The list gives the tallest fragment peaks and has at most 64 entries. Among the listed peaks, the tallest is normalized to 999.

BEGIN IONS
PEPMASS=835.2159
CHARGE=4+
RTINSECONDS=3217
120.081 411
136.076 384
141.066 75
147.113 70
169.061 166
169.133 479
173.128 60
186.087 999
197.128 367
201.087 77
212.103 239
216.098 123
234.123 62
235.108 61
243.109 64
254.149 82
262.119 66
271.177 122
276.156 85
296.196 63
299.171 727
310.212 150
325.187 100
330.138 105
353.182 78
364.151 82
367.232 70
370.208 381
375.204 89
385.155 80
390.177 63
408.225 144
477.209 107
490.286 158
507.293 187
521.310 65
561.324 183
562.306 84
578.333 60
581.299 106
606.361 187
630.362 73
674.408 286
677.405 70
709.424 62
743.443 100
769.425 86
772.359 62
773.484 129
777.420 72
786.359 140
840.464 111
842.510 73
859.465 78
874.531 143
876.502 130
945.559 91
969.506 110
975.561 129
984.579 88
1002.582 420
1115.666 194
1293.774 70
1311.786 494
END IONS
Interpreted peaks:
186.087	b2
299.171	b3
1311.786	y13
169.133	PV-28 internal
1002.582	y10
120.081	F immonium
136.076	Y immonium
370.208	b4
197.128	PV internal
674.408	y6
212.103	PN internal
1115.666	y11
507.293	PNPVV internal
606.361	PNPVVV internal
561.324	y5
169.061	b2-17
490.286	y4
310.212	LPV internal
408.225	PNPV internal
874.531	y8
975.561	b10
216.098	SQ internal
271.177	a3
477.209	SQNF internal
581.299	b6
330.138	SQN internal
945.559	y9
375.204	NFL internal
984.579	y10-18
276.156	y2
364.151	YAE internal
353.182	b4-17
859.465	b9-17
201.087	AE internal
777.420	b8
147.113	y1
367.232	PVLG internal
1293.774	y13-18
262.119	NF internal
243.109	QN internal
296.196	PVV internal
390.177	QNF internal
234.123	NF-28 internal
235.108	YA internal
Interpretation: ANIAPNPVVVYAEVSQNFLPVLGATVIATIEK, secure, 99%
Chemical formula: C154H249N37O45 | Precursor error: +0.3 ppm | Intensity explained: 83% | Bond coverage: 16 of 31 | Protein: Chloride channel accessory 2 (CLCA2, A0A8V0ZUE2) | Observed mass: 3336.834 Da | Order taken from the database: A1-N2, P5-N6, P7-V8, Y11-L19, P20-V21, T25-V26, T29-I30

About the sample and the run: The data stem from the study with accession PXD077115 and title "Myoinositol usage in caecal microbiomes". Sample species: Gallus gallus. Experimental condition: material: enrichment culture cell pellet from caecal digesta; treatment: 13C-labelled myo-inositol, 1 mM; dose: 1 mM; time: 8 hour incubation; medium: anaerobic minimal medium, 39 °C. Proteolysis was carried out with trypsin. Peptides were fragmented with HCD and the spectra were recorded on Q Exactive HF.